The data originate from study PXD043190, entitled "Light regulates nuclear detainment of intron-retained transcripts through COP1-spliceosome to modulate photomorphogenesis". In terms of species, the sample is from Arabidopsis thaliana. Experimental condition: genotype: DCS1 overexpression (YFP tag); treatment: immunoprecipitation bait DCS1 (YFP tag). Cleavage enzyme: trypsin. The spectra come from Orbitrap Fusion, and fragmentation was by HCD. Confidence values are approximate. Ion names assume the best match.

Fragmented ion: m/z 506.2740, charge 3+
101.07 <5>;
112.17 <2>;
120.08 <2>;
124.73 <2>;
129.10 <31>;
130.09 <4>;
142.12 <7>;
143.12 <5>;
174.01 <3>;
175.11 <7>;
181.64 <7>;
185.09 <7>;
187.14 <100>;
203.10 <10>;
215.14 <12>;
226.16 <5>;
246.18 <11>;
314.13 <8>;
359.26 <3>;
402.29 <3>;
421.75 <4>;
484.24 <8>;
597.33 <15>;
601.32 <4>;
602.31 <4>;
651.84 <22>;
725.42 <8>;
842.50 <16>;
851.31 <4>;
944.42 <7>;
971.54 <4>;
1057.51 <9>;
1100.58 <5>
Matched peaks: 246.18 is y2, 359.26 is y3, 842.50 is y7, 421.75 is y7++, 971.54 is y8, 1100.58 is y9, 601.32 is y10++, 651.84 is y11++, 215.14 is b2, 187.14 is a2, 175.11 is internal TT-CO, 185.09 is internal TT-H2O, 203.10 is internal TT, 226.16 is internal PK, 484.24 is internal EEPK, 597.33 is internal PKEEI, 725.42 is internal PKEEIK
Assignment: TITTEEPKEEIKV
Chance of being right: 0.99
Modified residues: none | Molecular formula: C66H113N15O25 | Theoretical neutral mass: 1515.8032 Da | Mass error: -2.0 ppm | Matched intensity: 70% | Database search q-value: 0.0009 | Order taken from the database: T1-I2, P7-E10, K12-V13